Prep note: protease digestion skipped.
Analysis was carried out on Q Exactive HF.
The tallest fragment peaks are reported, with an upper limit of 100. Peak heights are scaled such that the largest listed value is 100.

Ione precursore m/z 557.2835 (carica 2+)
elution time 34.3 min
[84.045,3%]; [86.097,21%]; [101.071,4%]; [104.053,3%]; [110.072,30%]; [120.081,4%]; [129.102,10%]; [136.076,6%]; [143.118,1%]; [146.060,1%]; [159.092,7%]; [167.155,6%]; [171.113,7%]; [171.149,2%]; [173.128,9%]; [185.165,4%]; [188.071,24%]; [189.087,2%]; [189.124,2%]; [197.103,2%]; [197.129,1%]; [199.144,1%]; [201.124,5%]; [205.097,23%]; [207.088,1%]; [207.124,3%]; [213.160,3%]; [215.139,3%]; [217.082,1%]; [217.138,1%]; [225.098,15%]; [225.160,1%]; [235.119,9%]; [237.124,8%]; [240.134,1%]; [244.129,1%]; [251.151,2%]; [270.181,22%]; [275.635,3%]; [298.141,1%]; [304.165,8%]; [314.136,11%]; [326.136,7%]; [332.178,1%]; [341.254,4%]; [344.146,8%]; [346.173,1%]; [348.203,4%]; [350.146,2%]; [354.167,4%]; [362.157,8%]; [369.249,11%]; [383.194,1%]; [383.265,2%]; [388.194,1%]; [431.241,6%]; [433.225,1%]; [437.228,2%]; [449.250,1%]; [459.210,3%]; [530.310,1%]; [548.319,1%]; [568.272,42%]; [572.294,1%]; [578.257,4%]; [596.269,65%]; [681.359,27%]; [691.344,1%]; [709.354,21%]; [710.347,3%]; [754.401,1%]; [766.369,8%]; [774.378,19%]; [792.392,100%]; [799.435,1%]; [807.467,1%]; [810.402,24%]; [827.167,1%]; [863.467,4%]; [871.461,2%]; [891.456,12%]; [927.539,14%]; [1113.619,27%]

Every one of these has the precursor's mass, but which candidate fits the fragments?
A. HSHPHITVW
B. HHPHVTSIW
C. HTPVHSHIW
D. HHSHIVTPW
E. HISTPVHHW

A fits best. The b and y ion matches total 8 for A, 2 for B, 2 for C, 2 for D and 2 for E.

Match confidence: confident, 99%
Ion assignments:
86.097,immonium L/I
110.072,immonium H
159.092,immonium W
173.128,int. TV-CO
197.103,a2
197.129,int. IT-H2O
201.124,int. TV
205.097,y1
207.088,b2-H2O
207.124,int. HP-CO
215.139,int. IT
225.098,b2
235.119,int. HP
251.151,int. HI
304.165,y2
344.146,b3-H2O
346.173,b6-H2O++
348.203,int. PHI
362.157,b3
449.250,int. PHIT
459.210,b4
548.319,int. PHITV
568.272,a5
578.257,b5-H2O
596.269,b5
681.359,a6
691.344,b6-H2O
709.354,b6
792.392,b7-H2O
810.402,b7
871.461,y7-H2O
891.456,b8-H2O